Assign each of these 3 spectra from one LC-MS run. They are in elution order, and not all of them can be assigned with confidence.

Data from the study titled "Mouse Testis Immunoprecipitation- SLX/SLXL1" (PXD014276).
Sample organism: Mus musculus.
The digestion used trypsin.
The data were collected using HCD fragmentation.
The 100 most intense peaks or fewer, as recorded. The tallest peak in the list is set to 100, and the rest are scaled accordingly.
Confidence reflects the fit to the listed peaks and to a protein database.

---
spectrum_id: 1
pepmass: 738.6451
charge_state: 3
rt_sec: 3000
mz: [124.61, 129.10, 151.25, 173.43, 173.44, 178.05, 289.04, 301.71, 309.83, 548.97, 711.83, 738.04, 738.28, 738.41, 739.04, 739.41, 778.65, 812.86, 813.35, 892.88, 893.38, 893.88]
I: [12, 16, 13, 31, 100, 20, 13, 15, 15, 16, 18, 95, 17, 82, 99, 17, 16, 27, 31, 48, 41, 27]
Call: ENSVC[Carbamidomethyl]SDTSESSAADVEDRR
Est. probability: 0.60
Annotation: {"711.83": "y13²⁺", "812.86": "y15²⁺", "892.88": "y16²⁺", "893.38": "y16²⁺+i", "893.88": "y16²⁺+2i"}

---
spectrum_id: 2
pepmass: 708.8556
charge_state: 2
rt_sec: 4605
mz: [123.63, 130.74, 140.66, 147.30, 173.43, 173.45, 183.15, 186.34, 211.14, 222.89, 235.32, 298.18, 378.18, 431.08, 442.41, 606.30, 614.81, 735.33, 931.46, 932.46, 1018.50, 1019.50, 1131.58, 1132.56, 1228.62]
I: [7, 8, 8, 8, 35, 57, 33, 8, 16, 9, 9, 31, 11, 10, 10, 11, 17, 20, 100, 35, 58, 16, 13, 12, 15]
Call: no peptide assigned

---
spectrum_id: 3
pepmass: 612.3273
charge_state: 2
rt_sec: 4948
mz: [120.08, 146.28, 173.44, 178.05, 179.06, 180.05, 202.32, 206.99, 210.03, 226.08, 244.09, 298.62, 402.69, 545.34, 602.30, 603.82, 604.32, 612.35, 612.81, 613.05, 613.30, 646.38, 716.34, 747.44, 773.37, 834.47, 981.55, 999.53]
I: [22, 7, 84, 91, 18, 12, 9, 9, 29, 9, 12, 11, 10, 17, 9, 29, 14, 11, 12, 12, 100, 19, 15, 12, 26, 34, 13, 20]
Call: none found